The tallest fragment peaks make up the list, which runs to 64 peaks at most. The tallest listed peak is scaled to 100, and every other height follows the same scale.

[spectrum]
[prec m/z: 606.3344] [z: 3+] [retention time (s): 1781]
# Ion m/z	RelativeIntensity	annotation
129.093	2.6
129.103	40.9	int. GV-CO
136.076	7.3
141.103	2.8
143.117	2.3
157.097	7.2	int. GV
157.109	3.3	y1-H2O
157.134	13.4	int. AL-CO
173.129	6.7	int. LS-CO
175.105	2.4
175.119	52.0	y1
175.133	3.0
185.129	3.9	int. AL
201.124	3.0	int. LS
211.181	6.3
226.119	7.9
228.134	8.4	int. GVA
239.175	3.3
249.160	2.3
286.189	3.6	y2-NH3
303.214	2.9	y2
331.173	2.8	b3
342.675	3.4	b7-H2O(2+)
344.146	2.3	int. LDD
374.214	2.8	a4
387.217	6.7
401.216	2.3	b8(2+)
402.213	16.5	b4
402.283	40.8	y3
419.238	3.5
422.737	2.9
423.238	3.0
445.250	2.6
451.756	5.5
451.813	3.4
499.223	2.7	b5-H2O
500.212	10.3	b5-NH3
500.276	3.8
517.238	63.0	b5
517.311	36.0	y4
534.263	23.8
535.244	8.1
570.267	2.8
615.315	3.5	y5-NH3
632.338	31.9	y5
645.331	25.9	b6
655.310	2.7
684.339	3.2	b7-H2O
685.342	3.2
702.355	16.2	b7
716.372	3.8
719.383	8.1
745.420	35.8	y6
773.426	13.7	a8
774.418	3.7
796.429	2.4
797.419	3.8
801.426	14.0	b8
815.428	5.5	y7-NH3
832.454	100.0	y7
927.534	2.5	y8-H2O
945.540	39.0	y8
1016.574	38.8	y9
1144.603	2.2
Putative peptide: RSSADKGVALSLDDVKR, very high
Molecular formula: C75H133N25O27 | Monoisotopic mass: 1815.9803 Da | Protein match: Acid-sensing ion channel 1 (ASIC1, P78348) | Residues: 477-493 | Species: Homo sapiens | Measured neutral mass: 1815.981 Da | Order taken from the database: R1-S3

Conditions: The sample was obtained from Homo sapiens. Protein cleavage by trypsin. Acquired with HCD fragmentation.